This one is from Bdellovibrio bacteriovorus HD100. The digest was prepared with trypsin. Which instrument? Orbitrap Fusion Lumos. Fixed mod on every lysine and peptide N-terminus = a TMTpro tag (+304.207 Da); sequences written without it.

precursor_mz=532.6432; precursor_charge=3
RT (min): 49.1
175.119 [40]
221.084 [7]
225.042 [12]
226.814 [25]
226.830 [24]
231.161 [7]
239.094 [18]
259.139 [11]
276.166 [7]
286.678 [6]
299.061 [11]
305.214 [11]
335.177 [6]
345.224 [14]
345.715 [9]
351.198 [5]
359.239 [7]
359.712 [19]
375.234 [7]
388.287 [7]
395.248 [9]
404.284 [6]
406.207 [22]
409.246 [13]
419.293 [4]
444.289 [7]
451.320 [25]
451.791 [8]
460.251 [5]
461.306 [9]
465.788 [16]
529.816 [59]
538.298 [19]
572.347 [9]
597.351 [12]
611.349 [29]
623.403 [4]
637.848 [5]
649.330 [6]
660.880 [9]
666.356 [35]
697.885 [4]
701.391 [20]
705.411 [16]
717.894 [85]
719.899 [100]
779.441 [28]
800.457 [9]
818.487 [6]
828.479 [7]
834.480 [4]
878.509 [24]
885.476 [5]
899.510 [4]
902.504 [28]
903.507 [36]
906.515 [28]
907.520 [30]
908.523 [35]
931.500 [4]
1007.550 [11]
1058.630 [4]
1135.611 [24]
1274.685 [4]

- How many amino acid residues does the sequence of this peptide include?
  The peptide is 10 residues long.

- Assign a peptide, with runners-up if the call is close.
  RQEVIQYVTR (almost certain, 99%)

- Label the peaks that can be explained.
  m/z 175.12: y1+
m/z 231.16: b1++
m/z 259.14: y2-NH3+
m/z 276.17: y2+
m/z 286.68: b2-NH3++
m/z 305.21: cleaved tag
m/z 351.20: b3-NH3++
m/z 359.71: b3++
m/z 375.23: y3+
m/z 409.25: b4++
m/z 465.79: b5++
m/z 529.82: b6++
m/z 538.30: y4+
m/z 572.35: b2-NH3+
m/z 611.35: b7++
m/z 649.33: y5-NH3+
m/z 660.88: b8++
m/z 666.36: y5+
m/z 701.39: b3-NH3+
m/z 779.44: y6+
m/z 800.46: b4-NH3+
m/z 878.51: y7+
m/z 1007.55: y8+
m/z 1058.63: b6+
m/z 1135.61: y9+

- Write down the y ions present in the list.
  y1, y2, y3, y4, y5, y6, y7, y8 and y9.

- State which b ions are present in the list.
  b1, b3, b4, b5, b6, b7 and b8.

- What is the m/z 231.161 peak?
  m/z 231.161 is assigned as b1++, that is, the first residue (R), charge 2+.

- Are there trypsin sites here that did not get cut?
  n = 1; after R1.